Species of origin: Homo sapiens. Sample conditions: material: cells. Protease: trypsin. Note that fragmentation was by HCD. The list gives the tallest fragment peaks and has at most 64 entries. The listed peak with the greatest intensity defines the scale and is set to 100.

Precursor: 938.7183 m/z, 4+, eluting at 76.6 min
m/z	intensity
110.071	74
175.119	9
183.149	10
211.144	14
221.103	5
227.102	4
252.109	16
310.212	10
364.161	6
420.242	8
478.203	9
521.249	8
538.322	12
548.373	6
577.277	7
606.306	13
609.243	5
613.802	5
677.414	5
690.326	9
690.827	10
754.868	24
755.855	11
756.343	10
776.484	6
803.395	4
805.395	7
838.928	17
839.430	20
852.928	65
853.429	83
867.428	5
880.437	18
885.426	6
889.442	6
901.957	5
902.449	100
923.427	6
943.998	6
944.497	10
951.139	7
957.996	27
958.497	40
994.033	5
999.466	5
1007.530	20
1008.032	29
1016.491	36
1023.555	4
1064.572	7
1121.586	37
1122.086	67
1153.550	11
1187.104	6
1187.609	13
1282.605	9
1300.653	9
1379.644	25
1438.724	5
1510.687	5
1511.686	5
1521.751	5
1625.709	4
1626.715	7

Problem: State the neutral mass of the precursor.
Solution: From (m/z − 1.00728) × 4 we get 3750.844 Da.

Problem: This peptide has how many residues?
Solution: It has 32 residues.

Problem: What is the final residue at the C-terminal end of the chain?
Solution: Arginine, R.

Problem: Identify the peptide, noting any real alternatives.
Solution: (+304.21)-DADSTEFRPNAPVPLVIDMPEHNPGNLGGTMR (99%)

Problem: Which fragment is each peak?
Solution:
- 110.071: immonium H
- 175.119: y1
- 183.149: internal-PL-CO
- 211.144: internal-PL
- 227.102: internal-PE
- 252.109: internal-HN
- 310.212: internal-VPL
- 364.161: internal-PEH
- 420.242: b1
- 478.203: internal-PEHN
- 521.249: y5
- 538.322: internal-PLVID
- 577.277: y11++
- 606.306: b3
- 613.802: b8++
- 690.326: y13++
- 690.827: y13++ 13C
- 754.868: b11++
- 803.395: b12++
- 805.395: y8
- 852.928: b13++
- 853.429: b13++ 13C
- 885.426: y9-NH3
- 902.449: y9
- 923.427: b6
- 957.996: b15++
- 958.497: b15++ 13C
- 999.466: y10-NH3
- 1007.530: b16++
- 1008.032: b16++ 13C
- 1016.491: y10
- 1121.586: b18++
- 1122.086: b18++ 13C
- 1153.550: y11
- 1187.104: b19++
- 1187.609: b19++ 13C
- 1379.644: y13
- 1510.687: y14
- 1511.686: y14 13C
- 1521.751: y28-NH3++
- 1625.709: y15
- 1626.715: y15 13C